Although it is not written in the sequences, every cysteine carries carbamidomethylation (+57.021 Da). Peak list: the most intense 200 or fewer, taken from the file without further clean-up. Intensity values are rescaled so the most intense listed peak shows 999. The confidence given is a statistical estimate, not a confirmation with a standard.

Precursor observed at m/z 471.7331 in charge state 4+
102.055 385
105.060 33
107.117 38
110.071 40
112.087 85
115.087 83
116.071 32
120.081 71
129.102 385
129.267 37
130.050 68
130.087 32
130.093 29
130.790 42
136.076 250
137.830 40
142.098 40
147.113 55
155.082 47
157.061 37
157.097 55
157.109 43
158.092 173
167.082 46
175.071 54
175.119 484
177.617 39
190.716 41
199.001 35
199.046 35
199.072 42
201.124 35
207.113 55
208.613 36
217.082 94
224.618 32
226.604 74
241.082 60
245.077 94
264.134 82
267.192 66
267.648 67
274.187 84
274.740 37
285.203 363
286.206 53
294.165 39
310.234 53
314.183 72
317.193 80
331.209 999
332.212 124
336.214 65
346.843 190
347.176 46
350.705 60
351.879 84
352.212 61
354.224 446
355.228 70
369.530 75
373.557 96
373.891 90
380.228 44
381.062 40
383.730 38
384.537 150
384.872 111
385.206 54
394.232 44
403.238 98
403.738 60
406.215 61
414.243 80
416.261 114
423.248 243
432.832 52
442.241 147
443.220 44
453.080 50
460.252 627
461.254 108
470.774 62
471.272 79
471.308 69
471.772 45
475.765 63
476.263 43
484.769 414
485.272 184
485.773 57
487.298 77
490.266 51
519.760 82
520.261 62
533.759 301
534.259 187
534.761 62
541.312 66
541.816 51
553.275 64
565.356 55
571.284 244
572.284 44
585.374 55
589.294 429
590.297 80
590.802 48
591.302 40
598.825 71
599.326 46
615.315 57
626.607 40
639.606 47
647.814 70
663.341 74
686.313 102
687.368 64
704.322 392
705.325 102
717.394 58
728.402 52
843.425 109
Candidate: no peptide assigned
Measured neutral mass: 1882.903 Da

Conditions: The sample material stems from Homo sapiens. Sample conditions: material: cultured cells (cell line). Instrument used: Q Exactive HF.